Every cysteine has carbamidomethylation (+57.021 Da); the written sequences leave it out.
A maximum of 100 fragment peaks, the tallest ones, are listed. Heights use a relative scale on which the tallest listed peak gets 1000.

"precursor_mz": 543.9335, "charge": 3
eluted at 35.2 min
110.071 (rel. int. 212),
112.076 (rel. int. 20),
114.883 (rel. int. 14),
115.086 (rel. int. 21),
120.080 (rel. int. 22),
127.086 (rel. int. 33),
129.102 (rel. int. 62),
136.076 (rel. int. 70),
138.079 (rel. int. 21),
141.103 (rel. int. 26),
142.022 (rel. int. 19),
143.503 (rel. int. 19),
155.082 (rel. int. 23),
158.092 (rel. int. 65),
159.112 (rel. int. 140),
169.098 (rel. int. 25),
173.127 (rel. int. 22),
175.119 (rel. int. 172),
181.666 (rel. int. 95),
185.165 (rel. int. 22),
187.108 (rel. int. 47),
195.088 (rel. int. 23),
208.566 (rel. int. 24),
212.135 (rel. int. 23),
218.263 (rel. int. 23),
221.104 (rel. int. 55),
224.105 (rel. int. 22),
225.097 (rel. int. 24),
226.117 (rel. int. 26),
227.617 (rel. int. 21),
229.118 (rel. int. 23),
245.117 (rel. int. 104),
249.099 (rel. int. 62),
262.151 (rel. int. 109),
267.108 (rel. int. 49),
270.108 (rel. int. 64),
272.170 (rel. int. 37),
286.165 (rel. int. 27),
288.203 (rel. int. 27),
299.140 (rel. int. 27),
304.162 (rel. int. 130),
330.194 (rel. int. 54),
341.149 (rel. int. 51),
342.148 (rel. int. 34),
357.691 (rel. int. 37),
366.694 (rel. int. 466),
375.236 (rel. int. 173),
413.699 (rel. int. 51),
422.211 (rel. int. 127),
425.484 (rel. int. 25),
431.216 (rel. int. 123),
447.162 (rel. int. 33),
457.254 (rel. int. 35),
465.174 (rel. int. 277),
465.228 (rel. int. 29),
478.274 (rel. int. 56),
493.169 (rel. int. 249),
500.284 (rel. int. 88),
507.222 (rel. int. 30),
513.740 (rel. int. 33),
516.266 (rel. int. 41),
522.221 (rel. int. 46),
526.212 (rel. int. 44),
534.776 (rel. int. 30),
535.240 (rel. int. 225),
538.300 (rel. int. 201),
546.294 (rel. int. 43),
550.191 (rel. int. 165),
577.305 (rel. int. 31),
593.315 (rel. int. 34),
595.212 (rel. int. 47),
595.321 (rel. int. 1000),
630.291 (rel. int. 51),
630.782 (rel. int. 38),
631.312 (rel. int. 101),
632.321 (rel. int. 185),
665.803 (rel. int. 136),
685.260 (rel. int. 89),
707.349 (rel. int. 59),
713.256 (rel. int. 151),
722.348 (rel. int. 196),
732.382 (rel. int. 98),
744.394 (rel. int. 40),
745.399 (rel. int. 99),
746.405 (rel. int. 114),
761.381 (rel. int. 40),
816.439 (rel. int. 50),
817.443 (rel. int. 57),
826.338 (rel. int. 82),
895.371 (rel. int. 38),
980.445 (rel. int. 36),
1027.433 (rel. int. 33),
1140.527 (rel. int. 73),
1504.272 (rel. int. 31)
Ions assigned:
175.119 y1
304.162 y2
465.228 y8 2+
630.291 y11 2+
665.803 y12 2+
722.348 y13 2+
187.108 b2
158.092 y1-NH3
169.098 b2-H2O
513.740 b10-NH3 2+
159.112 a2
Best candidate: SVLAENSGREPADER
Confidence: 0.90
Other possibilities: nothing close
Precursor error: +2.0 ppm
Intensity explained: 13%
Bonds covered: 6 of 14
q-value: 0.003
Precursor neutral mass: 1628.779 Da
Residues whose order the peaks leave open: S1-V2, E5-S7, G8-D13

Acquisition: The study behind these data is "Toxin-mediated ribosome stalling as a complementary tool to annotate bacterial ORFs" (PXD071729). This one is from Mycobacterium tuberculosis H37Rv. Proteins were digested with trypsin. The data come from Orbitrap Eclipse.